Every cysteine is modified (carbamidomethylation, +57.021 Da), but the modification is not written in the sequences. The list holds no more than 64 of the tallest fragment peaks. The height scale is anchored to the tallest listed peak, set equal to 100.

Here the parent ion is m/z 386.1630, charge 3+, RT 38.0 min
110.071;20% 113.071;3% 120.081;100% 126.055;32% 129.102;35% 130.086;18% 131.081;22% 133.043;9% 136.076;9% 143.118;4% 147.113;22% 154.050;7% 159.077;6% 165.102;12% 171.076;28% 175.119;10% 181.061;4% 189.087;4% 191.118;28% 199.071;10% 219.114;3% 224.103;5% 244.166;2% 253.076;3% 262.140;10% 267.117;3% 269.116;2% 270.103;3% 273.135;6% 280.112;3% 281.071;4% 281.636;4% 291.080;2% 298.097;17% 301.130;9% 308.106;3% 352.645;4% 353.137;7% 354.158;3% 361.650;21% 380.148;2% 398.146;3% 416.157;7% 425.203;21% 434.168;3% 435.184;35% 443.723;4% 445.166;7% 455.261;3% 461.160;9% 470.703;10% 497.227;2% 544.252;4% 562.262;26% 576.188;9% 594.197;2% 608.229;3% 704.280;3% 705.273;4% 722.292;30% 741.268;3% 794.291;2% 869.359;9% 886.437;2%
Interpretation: ESAFCHYDK (prob. 99%)
Formula: C50H69N13O17S; Calculated mass: 1155.4655 Da; Explained intensity: 78%; Bond coverage: 7 of 8; Observed mass: 1155.467 Da; Cleavage: one end was not made by the enzyme; Order not shown by the fragments: E1-S2
Peak annotations:
  110.071 H immonium
  120.081 F immonium
  129.102 y1-H2O
  130.086 y1-NH3
  131.081 SA-CO internal
  133.043 C(cam) immonium
  136.076 Y immonium
  147.113 y1
  159.077 SA internal
  189.087 a2
  191.118 AF-CO internal
  199.071 b2-H2O
  219.114 AF internal
  262.140 y2
  270.103 CH-CO internal
  273.135 HY-CO internal
  280.112 FC-CO internal
  281.636 y4²⁺
  298.097 CH internal
  301.130 HY internal
  308.106 FC internal
  352.645 y5-H2O²⁺
  353.137 y5-NH3²⁺
  361.650 y5²⁺
  416.157 HYD internal
  425.203 y3
  435.184 b4
  445.166 FCH internal
  461.160 CHY internal
  470.703 y7²⁺
  544.252 y4-H2O
  562.262 y4
  576.188 CHYD internal
  608.229 FCHY internal
  704.280 y5-H2O
  705.273 y5-NH3
  722.292 y5
  869.359 y6

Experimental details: Protease: trypsin. Note that the data were acquired on Orbitrap Exploris 480 with HCD fragmentation.